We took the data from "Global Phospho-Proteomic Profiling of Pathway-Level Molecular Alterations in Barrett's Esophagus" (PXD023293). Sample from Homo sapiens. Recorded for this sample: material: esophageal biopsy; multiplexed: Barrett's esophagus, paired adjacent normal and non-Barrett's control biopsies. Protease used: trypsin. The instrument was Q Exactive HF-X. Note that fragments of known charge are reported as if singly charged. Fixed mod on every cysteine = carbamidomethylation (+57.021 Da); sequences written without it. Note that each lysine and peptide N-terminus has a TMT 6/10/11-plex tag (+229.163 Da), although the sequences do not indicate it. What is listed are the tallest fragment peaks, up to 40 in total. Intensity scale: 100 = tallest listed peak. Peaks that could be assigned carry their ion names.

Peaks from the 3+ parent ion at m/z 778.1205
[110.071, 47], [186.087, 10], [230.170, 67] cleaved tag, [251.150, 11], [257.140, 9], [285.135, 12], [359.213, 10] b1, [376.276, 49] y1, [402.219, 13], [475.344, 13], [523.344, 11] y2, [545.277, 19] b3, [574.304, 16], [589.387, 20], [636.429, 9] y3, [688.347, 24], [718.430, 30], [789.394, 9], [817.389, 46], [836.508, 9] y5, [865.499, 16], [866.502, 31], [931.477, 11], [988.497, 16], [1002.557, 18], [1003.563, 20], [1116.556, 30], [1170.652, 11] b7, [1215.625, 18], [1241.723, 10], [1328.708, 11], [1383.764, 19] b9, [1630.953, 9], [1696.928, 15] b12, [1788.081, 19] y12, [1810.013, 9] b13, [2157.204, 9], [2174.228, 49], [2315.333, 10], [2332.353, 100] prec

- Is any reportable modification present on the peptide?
  No reportable modification.

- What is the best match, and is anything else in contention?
  EGEPGNKVNLAELFK (very high, 99%)

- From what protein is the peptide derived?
  Peroxiredoxin-5, mitochondrial (PRDX5, P30044), residues 69 to 83.

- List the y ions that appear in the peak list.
  y1, y2, y3, y5 and y12.